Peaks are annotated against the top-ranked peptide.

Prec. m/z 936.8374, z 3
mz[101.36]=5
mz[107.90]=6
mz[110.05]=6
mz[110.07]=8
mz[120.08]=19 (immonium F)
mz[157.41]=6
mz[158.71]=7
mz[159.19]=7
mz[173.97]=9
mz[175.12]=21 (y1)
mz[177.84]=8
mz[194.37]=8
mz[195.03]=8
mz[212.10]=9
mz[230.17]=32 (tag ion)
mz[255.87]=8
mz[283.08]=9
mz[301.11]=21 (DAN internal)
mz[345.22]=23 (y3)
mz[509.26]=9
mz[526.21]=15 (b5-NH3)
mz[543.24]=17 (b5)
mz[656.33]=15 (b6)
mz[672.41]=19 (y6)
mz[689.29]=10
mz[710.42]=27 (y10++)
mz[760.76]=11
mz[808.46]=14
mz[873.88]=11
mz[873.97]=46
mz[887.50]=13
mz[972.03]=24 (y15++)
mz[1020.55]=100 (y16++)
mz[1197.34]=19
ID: IEDANLIPPVPDDK[+229.1629]FQDLVDAVR
Probability: 90%
Alternatives: n/a
Modifications: a TMT 6/10/11-plex tag on K14
Formula: C123[13C]4H203N30[15N]O40
Monoisotopic mass: 2807.4908 Da
Precursor mass error: -0.2 ppm
Matched intensity: 58%
Source protein: Thrombospondin 1 (THBS1, A0ABI7YQD1)
Location: 61-83
Protein's organism: Felis catus
Precursor neutral mass: 2807.490 Da

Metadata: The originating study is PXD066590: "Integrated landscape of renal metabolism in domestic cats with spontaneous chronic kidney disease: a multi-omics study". Taxonomy: Felis catus. Recorded for this sample: material: kidney medulla. enzyme=trypsin. Spectra were acquired on Orbitrap Fusion Lumos.